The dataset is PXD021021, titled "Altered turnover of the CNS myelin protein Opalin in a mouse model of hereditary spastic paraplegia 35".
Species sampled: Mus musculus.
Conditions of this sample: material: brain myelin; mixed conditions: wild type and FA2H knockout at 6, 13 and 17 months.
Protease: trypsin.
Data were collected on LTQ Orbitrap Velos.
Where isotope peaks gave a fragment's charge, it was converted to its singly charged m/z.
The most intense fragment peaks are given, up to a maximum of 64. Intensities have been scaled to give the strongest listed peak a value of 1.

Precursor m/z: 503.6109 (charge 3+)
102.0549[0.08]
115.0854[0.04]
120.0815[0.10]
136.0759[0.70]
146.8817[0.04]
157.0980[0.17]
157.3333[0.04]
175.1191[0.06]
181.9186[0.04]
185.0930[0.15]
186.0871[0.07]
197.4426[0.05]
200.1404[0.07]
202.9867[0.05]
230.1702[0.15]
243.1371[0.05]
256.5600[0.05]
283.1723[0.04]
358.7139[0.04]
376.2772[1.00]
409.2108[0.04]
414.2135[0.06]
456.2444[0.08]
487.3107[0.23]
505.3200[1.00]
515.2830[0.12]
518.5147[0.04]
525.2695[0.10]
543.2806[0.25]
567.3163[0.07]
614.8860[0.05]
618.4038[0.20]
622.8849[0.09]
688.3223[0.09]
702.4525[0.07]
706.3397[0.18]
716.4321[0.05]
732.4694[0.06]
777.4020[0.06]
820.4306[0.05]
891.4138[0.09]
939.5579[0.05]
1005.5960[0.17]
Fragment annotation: y1 +K[TMT6plex] (376.28), y2 +E (505.32), y3 +L (618.40), b2 +SP (185.09), b6 (543.28), b7 +Y (706.34), b9 +AN (891.41), y2-H2O (487.31), b6-H2O (525.27), a2 (157.10), a6 (515.28), internal AN (186.09), internal LE (243.14), internal PSTGL (456.24), E immonium (102.05), Y immonium (136.08), intact tag (230.17)
Likeliest peptide: SPSTGLYANLEK[TMT6plex]
Assignment confidence: firm, 99%
Also possible: nothing close
Modified residues: a TMT 6/10/11-plex tag on K12; Calculated mass: 1507.8085 Da; Mass error: +1.6 ppm; Cleavages seen: 6 of 11; Residues the ladder does not order: S1-P2, S3-L6, A8-N9